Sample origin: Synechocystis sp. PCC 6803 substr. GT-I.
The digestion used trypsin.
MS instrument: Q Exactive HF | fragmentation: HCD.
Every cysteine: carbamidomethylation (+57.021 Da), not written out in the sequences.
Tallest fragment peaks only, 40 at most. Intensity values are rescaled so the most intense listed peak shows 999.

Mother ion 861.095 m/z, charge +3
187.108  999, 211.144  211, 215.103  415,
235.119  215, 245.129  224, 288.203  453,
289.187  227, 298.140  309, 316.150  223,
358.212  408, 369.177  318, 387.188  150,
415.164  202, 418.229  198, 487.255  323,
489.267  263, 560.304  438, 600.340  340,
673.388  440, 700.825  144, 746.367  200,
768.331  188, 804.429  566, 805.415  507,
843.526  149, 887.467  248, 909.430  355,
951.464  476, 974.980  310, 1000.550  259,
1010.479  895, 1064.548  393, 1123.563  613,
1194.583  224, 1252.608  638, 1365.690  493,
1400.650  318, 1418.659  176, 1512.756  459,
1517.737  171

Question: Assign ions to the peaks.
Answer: 187.108 = a2, 215.103 = b2, 235.119 = internal PH, 289.187 = y3, 298.140 = b3-H2O, 316.150 = b3, 369.177 = b4-H2O, 387.188 = b4, 418.229 = y4, 489.267 = y5, 560.304 = y6, 673.388 = y7, 700.825 = b13-H2O++, 804.429 = y8, 887.467 = y9-CH4SO, 951.464 = y9, 974.980 = y18++, 1000.550 = y10-CH4SO, 1064.548 = y10, 1400.650 = b13-H2O, 1418.659 = b13, 1517.737 = b14

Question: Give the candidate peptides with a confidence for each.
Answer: DVTAFVPHTYDATVLM(+15.99)MLAAEAAK, 0.95

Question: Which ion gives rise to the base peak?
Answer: The ion a2 gives the peak at m/z 187.108; it corresponds to the first 2 residues (DV), charge 1+, minus CO.